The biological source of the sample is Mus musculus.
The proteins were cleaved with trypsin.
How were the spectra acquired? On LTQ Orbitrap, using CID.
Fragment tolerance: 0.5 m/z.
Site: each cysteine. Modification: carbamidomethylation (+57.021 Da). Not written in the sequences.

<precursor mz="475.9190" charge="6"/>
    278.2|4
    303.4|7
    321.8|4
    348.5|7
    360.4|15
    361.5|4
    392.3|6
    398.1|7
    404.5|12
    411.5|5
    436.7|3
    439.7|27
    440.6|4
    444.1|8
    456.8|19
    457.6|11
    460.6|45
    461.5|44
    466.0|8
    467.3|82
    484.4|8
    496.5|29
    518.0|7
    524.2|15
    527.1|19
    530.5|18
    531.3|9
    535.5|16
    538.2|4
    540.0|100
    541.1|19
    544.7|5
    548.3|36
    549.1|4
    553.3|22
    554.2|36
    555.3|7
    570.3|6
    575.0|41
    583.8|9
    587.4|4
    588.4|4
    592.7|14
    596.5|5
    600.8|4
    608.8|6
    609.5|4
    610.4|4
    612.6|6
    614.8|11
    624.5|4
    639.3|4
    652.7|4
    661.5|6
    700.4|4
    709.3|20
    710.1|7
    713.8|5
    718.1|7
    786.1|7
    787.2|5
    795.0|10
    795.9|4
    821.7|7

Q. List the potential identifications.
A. IADALASAAGHLDDLPGALSALSDLHAHK
Conf.: high, 99%

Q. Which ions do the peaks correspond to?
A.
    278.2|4 unassigned
    303.4|7 unassigned
    321.8|4 unassigned
    348.5|7 unassigned
    360.4|15 unassigned
    361.5|4 unassigned
    392.3|6 unassigned
    398.1|7 unassigned
    404.5|12 y7++
    411.5|5 unassigned
    436.7|3 unassigned
    439.7|27 unassigned
    440.6|4 unassigned
    444.1|8 unassigned
    456.8|19 unassigned
    457.6|11 unassigned
    460.6|45 unassigned
    461.5|44 unassigned
    466.0|8 unassigned
    467.3|82 unassigned
    484.4|8 b5+
    496.5|29 y9++
    518.0|7 unassigned
    524.2|15 unassigned
    527.1|19 unassigned
    530.5|18 unassigned
    531.3|9 unassigned
    535.5|16 unassigned
    538.2|4 unassigned
    540.0|100 y10++
    541.1|19 unassigned
    544.7|5 unassigned
    548.3|36 unassigned
    549.1|4 unassigned
    553.3|22 unassigned
    554.2|36 unassigned
    555.3|7 unassigned
    570.3|6 unassigned
    575.0|41 unassigned
    583.8|9 unassigned
    587.4|4 unassigned
    588.4|4 unassigned
    592.7|14 unassigned
    596.5|5 unassigned
    600.8|4 unassigned
    608.8|6 unassigned
    609.5|4 unassigned
    610.4|4 unassigned
    612.6|6 unassigned
    614.8|11 unassigned
    624.5|4 unassigned
    639.3|4 unassigned
    652.7|4 unassigned
    661.5|6 unassigned
    700.4|4 unassigned
    709.3|20 unassigned
    710.1|7 unassigned
    713.8|5 unassigned
    718.1|7 unassigned
    786.1|7 unassigned
    787.2|5 unassigned
    795.0|10 b17++
    795.9|4 unassigned
    821.7|7 unassigned

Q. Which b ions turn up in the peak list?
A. b5 and b17.

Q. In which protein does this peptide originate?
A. Alpha-globin (Hbat1, A8DUV1), residues 63 to 91.